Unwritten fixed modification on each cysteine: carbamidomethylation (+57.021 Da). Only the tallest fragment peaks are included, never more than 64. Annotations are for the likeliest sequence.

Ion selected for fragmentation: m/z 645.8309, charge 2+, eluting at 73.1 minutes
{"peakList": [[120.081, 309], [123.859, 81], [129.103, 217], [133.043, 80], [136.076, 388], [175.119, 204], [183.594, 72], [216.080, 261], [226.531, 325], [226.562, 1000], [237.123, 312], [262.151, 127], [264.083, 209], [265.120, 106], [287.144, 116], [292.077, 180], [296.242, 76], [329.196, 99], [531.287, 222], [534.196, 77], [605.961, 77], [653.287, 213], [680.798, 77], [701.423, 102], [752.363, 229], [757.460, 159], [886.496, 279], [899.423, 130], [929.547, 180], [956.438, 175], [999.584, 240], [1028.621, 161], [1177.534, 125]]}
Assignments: 175.119 = y1 +R, 329.196 = y3 +PG, 531.287 = y5 +TT, 757.460 = y7 +LL, 886.496 = y8 +E, 999.584 = y9 +L, 292.077 = b2 +CM, 534.196 = b4 +LE, 133.043 = a1, 264.083 = a2
Top hit: CMLELLTTPGR
Match confidence: 0.99
PTMs: only the fixed ones | Theoretical neutral mass: 1289.6472 Da | Precursor error: +0.1 ppm | Matched intensity: 26% | Bond coverage: 6 of 10 | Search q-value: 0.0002 | Protein: Uncharacterized protein (FOMPIDRAFT_1126211, S8FAD6)

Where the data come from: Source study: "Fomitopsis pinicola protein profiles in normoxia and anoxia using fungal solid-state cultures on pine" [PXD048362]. The sample derives from Fomitopsis pinicola. Digestion protease: trypsin. The data come from Orbitrap Exploris 480.